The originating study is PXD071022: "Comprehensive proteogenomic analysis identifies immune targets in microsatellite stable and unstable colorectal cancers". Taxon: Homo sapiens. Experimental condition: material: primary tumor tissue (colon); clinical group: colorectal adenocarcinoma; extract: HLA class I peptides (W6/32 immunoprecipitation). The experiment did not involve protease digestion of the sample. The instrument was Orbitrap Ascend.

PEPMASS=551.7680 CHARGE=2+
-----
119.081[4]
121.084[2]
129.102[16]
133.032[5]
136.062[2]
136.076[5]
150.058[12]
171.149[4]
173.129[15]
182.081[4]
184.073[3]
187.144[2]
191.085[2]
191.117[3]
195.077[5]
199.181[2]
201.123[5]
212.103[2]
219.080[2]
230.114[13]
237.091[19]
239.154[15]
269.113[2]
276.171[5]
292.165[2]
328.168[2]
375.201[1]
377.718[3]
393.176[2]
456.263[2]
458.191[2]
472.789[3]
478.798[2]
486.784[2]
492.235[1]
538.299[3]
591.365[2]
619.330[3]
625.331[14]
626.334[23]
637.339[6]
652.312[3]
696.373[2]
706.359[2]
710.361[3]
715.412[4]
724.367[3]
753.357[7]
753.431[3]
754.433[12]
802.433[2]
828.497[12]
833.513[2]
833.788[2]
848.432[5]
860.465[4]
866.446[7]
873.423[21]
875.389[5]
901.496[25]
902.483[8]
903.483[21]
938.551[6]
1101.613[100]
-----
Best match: TQYKMTISM 0.99
Modified residues: none
Chemical formula: C47H79N11O15S2
Calculated mass: 1101.5199 Da
Share of listed intensity explained: 21%
Cleavages seen: 6 of 8
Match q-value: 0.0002
Precursor neutral mass: 1101.521 Da
Residues whose order the peaks leave open: T1-Q2, K4-M5
Annotation:
| m/z | ion |
|---|---|
| 150.058 | y1 |
| 237.091 | y2 |
| 710.361 | y6 |
| 873.423 | y7 |
| 230.114 | b2 |
| 393.176 | b3 |
| 652.312 | b5 |
| 753.357 | b6 |
| 866.446 | b7 |
| 219.080 | y2-H2O |
| 492.235 | y8-H2O^2 |
| 212.103 | b2-H2O |
| 848.432 | b7-H2O |
| 136.076 | Y immonium |